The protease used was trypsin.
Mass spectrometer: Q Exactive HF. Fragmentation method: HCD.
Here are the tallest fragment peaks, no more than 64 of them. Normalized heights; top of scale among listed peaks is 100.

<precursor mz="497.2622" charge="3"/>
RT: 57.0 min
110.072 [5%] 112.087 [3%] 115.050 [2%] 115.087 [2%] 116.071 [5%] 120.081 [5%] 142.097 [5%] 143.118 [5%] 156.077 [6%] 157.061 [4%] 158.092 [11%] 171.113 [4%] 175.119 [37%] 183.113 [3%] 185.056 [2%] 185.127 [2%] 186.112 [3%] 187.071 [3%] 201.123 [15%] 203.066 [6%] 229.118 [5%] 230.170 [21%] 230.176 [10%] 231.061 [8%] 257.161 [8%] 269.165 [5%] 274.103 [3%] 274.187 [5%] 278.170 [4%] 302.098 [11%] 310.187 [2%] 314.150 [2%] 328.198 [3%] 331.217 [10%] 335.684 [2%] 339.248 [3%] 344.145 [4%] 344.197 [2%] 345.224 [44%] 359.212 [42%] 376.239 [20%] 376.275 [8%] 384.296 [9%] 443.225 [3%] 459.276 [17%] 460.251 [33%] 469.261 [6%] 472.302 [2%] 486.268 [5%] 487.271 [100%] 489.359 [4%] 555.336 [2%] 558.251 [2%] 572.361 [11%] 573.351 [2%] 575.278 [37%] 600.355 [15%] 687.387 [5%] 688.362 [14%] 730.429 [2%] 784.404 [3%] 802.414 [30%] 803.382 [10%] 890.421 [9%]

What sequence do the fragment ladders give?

Since the precursor at m/z 497.2622 has charge 3+, its neutral mass is 1488.765 Da.

With water plus a proton (19.018) as the starting point, the y ladder from the C-terminus reads:
y1 175.119: +156.101 = R
y2 274.187: +99.068 = V
y3 345.224: +71.037 = A
y4 460.251: +115.027 = D
y5 575.278: +115.027 = D
y6 688.362: +113.084 = L/I
y7 803.382: +115.020 = D
y8 890.421: +87.039 = S
Beyond the last y ion, up to the whole peptide (MH+): 599.35 = a stretch of undetermined residues

b series read N-terminus first; origin at a proton (1.007):
b1 359.212: +358.205 = E with the terminal +229.16
b2 487.271: +128.059 = Q
b3 600.355: +113.084 = L/I
b4 687.387: +87.032 = S
b5 802.414: +115.027 = D

Spectrum assigned to [TMT6plex]-EQISDIDDAVR (calc. 1488.762 Da). The masses do not tell L from I, so that choice is not read from the ladders.

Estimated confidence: almost certain, 99%
Interpreted peaks: {"immonium R-NH3": 112.087, "int(AV-CO)": 143.118, "y1-NH3": 158.092, "int(AV)": 171.113, "y1": 175.119, "int(IS-H2O)": 183.113, "int(SD-H2O)": 185.056, "int(DA)": 187.071, "int(IS)": 201.123, "int(SD)": 203.066, "int(DI)": 229.118, "intact tag": 230.170, "int(DD)": 231.061, "y2-NH3": 257.161, "y2": 274.187, "int(DDA)": 302.098, "y3-NH3": 328.198, "a1": 331.217, "int(DID)": 344.145, "y3": 345.224, "b1": 359.212, "y4-NH3": 443.225, "a2": 459.276, "y4": 460.251, "b2-H2O": 469.261, "b2": 487.271, "y5-NH3": 558.251, "a3": 572.361, "y5": 575.278, "b3": 600.355, "b4": 687.387, "y6": 688.362, "b5-H2O": 784.404, "b5": 802.414, "y7": 803.382, "y8": 890.421}